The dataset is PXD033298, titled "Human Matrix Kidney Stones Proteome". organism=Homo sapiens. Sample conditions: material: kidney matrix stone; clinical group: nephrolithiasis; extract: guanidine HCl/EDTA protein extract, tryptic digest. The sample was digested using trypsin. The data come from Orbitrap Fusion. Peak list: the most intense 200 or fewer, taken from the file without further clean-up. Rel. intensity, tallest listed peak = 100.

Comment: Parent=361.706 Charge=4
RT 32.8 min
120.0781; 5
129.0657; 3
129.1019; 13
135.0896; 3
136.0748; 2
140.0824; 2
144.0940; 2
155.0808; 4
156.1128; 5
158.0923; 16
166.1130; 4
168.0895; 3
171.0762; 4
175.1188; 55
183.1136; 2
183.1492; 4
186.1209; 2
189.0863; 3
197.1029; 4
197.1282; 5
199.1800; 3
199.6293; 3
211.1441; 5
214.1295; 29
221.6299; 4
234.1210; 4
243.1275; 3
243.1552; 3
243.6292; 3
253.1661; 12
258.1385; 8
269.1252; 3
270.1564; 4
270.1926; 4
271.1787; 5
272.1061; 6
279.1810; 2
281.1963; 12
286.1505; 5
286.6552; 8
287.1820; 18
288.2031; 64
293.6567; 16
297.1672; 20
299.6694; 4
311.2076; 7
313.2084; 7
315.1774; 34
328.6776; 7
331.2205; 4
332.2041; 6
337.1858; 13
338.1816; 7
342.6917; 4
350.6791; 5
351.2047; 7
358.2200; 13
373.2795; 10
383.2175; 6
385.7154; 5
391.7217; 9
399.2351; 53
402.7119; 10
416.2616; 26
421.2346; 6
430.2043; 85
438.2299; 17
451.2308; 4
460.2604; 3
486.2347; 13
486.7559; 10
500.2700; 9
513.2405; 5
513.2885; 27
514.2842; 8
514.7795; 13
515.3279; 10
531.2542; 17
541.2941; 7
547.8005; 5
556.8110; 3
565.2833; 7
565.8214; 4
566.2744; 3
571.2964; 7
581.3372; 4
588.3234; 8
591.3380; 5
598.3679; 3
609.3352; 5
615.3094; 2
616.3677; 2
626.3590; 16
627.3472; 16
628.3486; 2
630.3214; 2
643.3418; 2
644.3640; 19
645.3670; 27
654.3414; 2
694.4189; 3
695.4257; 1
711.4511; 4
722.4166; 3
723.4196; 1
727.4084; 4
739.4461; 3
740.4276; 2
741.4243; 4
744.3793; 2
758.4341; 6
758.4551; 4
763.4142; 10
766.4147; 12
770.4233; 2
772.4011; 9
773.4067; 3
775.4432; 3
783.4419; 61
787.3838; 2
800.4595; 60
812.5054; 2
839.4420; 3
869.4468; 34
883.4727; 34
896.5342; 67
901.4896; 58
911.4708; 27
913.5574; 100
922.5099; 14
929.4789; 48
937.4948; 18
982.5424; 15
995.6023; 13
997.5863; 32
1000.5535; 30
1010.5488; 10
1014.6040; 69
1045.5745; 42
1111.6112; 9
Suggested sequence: RGTDTLREVQLR [firm, 99%]
Intensity explained: 53%; Bond coverage: 8 of 11; Protein match: Cathepsin G (CTSG, P08311); Precursor neutral mass: 1442.795 Da; Order not shown by the fragments: R1-G2, L6-E8
Annotated peaks: y1 175.1188, y2 288.2031, y3 416.2616, y4 515.3279, y7 913.5574, y8 1014.6040, b2 214.1295, b3 315.1774, b3^2 158.0923, b4 430.2043, b5 531.2542, b8 929.4789, b9^2 514.7795, y2-H2O 270.1926, y2-NH3 271.1787, y3-NH3 399.2351, y5-H2O 626.3590, y5-NH3 627.3472, y6-NH3 783.4419, y7-NH3 896.5342, y8-NH3 997.5863, y9-H2O 1111.6112, y9-NH3^2 556.8110, b2-NH3 197.1029, b3-H2O 297.1672, b5-H2O 513.2405, b8-H2O 911.4708, a3 287.1820, a8 901.4896, internal RE 286.1505, y5-NH3 iso1 628.3486